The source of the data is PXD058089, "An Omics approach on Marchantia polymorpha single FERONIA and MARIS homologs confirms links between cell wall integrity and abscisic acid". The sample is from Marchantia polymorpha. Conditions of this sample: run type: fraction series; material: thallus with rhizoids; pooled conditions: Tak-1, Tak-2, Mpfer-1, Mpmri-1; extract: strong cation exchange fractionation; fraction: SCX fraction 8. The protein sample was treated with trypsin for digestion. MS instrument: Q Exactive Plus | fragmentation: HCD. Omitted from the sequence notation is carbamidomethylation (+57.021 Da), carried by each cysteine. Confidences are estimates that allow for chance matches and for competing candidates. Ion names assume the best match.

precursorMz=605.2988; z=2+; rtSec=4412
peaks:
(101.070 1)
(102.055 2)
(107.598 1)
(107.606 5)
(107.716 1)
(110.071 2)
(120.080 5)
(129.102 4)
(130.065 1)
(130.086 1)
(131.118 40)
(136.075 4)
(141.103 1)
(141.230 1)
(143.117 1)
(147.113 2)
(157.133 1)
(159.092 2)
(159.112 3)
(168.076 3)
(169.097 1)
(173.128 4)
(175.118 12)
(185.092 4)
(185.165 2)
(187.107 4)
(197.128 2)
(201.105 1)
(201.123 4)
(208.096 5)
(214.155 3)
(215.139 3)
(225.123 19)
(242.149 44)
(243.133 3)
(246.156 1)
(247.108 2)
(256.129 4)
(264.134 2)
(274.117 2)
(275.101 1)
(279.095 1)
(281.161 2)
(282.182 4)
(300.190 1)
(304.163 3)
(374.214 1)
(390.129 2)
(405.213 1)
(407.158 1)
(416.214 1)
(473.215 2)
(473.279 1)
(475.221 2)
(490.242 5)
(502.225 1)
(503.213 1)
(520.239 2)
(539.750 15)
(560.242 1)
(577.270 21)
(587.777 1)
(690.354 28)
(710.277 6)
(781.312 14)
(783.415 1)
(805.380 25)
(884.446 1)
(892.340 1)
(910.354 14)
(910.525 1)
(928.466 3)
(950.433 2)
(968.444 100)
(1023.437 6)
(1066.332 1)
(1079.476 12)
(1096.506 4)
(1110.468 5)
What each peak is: 175.118 [y(1)+], 304.163 [y(2)+], 490.242 [y(3)+], 577.270 [y(4)+], 690.354 [y(5)+], 805.380 [y(6)+], 968.444 [y(7)+], 1096.506 [y(8)+], 242.149 [b(2)+], 405.213 [b(3)+], 520.239 [b(4)+], 473.215 [y(3)-NH3+], 560.242 [y(4)-NH3+], 950.433 [y(7)-H2O+], 1079.476 [y(8)-NH3+], 539.750 [y(8)-H2O++], 225.123 [b(2)-NH3+], 502.225 [b(4)-H2O+], 503.213 [b(4)-NH3+], 214.155 [a(2)+], 173.128 [internal-IS-CO], 201.123 [internal-IS], 274.117 [internal-SW], 279.095 [internal-YD], 101.070 [Q immonium], 102.055 [E immonium], 136.075 [Y immonium], 159.092 [W immonium]
Top hit: LQYDISWER
P(correct): 99%
Modified residues: none
Formula: C55H80N14O17
Monoisotopic mass: 1208.5826 Da
Error: +0.4 ppm
Share of listed intensity explained: 65%
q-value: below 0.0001
Order taken from the database: none